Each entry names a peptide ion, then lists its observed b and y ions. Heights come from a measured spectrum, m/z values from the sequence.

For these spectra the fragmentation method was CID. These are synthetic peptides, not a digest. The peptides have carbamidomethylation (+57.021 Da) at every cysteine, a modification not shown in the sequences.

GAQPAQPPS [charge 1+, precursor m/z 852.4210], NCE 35
300.155 110 y3
354.177 40 b4
425.214 90 b5
428.214 30 y4
553.273 999 b6
596.304 200 y6
650.326 120 b7
724.362 60 y7
747.378 210 b8
795.400 20 y8

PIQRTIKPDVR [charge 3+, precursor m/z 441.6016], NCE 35
175.119 50 y1
211.144 30 b2
243.637 50 y4²⁺
274.187 909 y2
298.679 30 b5²⁺
307.685 20 y5²⁺
339.203 10 b3
355.221 20 b6²⁺
389.214 20 y3
419.269 140 b7²⁺
467.795 20 b8²⁺
486.267 170 y4
525.309 999 b9²⁺
556.830 130 y9²⁺
596.352 30 b5
613.372 80 y10²⁺
614.362 60 y5
709.436 150 b6
837.531 40 b7

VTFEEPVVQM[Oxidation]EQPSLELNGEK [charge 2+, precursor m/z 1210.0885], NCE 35
447.220 50 y4
477.234 10 b4
560.304 80 y5
606.277 70 b5
689.346 140 y6
703.330 20 b6
802.430 150 y7
809.393 20 y14²⁺
889.463 40 y8
901.467 190 b8
907.454 539 y16²⁺
971.975 120 y17²⁺
986.515 999 y9
1029.525 120 b9
1036.496 30 y18²⁺
1110.031 150 y19²⁺
1114.574 140 y10
1176.561 70 b10
1243.616 110 y11
1305.603 100 b11
1390.652 220 y12
1433.662 430 b12
1518.710 280 y13
1530.714 20 b13
1617.746 250 b14
1716.847 20 y15
1730.831 70 b15
1813.900 240 y16
1859.873 50 b16
1942.943 20 y17
1972.957 30 b17

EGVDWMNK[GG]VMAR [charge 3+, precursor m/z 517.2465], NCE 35
175.119 30 y1
189.102 20 y3²⁺
238.636 70 y4²⁺
246.156 100 y2
377.197 999 y3
401.167 20 b4
416.727 310 y6²⁺
476.265 549 y4
482.247 769 y7²⁺
537.737 20 b8²⁺
575.286 310 y8²⁺
587.246 40 b5
632.800 220 y9²⁺
652.792 20 b10²⁺
682.334 50 y10²⁺
710.845 20 y11²⁺
718.286 20 b6
718.403 30 y5
832.446 50 y6

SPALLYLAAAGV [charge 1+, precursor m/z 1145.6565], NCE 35
501.303 20 y6
645.361 30 b6
758.445 110 b7
829.482 180 b8
890.535 10 y9
900.519 360 b9
971.556 999 b10
1028.578 470 b11
1058.625 20 y11